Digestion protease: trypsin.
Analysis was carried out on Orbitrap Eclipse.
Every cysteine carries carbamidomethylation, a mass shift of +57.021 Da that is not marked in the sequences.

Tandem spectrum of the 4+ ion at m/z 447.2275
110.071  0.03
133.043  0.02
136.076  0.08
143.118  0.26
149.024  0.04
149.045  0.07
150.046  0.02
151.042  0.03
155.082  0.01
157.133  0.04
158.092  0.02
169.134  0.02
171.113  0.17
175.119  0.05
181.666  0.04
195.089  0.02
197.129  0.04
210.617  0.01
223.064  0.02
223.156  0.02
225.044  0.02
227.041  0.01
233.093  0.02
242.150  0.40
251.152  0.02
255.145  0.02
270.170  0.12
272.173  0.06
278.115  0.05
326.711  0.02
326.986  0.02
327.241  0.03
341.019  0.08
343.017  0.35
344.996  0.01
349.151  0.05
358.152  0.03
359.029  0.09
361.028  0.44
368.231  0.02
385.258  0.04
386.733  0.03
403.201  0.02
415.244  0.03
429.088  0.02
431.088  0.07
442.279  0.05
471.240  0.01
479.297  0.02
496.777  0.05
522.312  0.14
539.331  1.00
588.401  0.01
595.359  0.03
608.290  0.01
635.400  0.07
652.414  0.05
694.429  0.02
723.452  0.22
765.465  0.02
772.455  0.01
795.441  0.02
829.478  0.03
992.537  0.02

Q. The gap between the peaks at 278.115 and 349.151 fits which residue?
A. They sit 71.036 apart, and that matches alanine (A) (residue mass 71.037).

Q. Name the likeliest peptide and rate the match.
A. YNAVCSVYGHLHIPR - 99%

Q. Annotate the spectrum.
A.
110.071 Imm-H
133.043 Imm-C(cam)
136.076 Imm-Y
158.092 y1-NH3
175.119 y1
255.145 y2-NH3
272.173 y2
278.115 b2
349.151 b3
368.231 y3-NH3
385.258 y3
386.733 y6^2
415.244 y7^2
496.777 y8^2
522.312 y4
635.400 y5
772.455 y6
829.478 y7
992.537 y8
Likely also present: GIALPGPLR, 2+, precursor 447.28. Ions: b2 171.113, b3 242.150, y4 442.279, y5 539.331, y6 652.414, y7 723.452